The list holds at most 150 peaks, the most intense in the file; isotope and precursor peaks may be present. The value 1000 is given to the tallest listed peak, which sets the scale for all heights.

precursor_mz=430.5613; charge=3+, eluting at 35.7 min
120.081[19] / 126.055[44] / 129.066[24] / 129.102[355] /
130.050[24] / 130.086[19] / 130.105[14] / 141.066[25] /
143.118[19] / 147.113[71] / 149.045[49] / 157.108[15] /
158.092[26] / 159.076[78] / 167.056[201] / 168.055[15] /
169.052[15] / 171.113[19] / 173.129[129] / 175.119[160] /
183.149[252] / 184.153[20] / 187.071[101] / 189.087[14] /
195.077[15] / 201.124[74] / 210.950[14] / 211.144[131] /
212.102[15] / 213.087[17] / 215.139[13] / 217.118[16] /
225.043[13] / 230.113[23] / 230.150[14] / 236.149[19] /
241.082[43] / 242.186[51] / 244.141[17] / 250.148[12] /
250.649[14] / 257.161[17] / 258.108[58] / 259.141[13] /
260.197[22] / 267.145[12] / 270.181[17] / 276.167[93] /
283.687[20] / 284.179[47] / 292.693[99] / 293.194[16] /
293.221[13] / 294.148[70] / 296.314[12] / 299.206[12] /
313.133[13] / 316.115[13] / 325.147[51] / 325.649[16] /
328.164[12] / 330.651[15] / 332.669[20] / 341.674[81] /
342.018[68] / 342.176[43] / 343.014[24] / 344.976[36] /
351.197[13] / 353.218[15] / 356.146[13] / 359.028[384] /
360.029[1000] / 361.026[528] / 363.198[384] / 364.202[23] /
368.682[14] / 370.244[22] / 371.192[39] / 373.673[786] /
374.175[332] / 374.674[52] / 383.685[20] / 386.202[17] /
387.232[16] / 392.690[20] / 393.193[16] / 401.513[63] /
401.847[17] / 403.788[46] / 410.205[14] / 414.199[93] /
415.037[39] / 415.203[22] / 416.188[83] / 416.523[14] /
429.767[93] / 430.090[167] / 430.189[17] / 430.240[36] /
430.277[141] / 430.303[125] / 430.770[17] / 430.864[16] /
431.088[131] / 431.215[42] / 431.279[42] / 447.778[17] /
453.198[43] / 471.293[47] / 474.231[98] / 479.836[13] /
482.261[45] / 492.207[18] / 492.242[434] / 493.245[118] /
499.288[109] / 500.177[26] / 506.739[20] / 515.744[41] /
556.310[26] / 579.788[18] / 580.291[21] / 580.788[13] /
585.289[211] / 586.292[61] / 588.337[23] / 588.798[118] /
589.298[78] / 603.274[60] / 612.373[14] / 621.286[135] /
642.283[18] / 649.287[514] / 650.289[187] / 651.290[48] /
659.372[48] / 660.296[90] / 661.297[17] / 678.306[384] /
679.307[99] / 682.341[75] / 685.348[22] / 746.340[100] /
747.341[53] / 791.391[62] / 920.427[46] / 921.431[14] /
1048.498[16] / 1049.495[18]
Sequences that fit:
* IKQELGEESTR	confident
Modifications: none | Molecular formula: C53H92N16O21 | Calculated mass: 1288.6623 Da | Precursor error: -0.2 ppm | Cleavages seen: 10 of 10 | Protein's organism: Homo sapiens | Observed mass: 1288.662 Da | Order not fixed by the main ion series: none
Fragment ions: y1+ 175.119 | y2+ 276.167 | y3+ 363.198 | y4+ 492.242 | y5+ 621.286 | y6+ 678.306 | y7+ 791.391 | y8+ 920.427 | y9+ 1048.498 | y10++ 588.798 | b2+ 242.186 | b3+ 370.244 | b4+ 499.288 | b4++ 250.148 | b5+ 612.373 | y1-H2O+ 157.108 | y1-NH3+ 158.092 | y2-NH3+ 259.141 | y4-H2O+ 474.231 | y5-H2O+ 603.274 | y6-H2O+ 660.296 | y6-H2O++ 330.651 | y9-H2O++ 515.744 | y10-H2O++ 579.788 | b3-NH3+ 353.218 | b4-NH3+ 482.261 | a4+ 471.293 | internal-GEE 316.115 | internal-QEL 371.192 | internal-KQE 386.202 | y3+ iso1 364.202 | y4+ iso1 493.245 | y10-H2O++ iso1 580.291 | y10-H2O++ iso2 580.788 | y10++ iso1 589.298 | y6-H2O+ iso1 661.297 | y6+ iso1 679.307 | y8+ iso1 921.431 | y9+ iso1 1049.495

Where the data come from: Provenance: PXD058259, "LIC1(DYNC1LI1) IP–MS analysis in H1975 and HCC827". The biological source of the sample is Homo sapiens. The sample: strain: NCI-H1975; material: cell lysate immunoprecipitate; extract: anti-V5 immunoprecipitation, in-gel digest. The protein sample was treated with trypsin for digestion. Ion dissociation was performed by HCD.